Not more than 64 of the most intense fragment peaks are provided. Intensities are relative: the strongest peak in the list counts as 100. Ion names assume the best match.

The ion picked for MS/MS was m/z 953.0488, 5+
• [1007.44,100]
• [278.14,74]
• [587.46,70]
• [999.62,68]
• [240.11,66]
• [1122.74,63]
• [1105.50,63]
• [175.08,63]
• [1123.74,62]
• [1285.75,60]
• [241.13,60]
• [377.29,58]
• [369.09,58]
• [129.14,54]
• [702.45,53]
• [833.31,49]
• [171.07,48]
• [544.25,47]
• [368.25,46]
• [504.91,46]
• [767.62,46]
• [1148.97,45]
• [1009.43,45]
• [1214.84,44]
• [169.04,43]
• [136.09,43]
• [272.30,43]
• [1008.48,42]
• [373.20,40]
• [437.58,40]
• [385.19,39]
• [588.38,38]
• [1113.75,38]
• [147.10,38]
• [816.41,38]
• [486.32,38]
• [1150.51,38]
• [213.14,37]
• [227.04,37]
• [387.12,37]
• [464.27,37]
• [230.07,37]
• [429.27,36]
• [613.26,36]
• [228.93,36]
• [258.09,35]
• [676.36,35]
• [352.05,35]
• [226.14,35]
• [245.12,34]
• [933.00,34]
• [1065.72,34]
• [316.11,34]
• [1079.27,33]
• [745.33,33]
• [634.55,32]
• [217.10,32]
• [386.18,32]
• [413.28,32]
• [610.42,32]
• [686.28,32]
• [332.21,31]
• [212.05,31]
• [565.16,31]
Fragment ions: no ion series assigned
Interpretation: not identified

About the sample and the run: Derived from Mus musculus. Acquisition instrument: Orbitrap Fusion Lumos. Fragment m/z values are accurate only to about 0.5.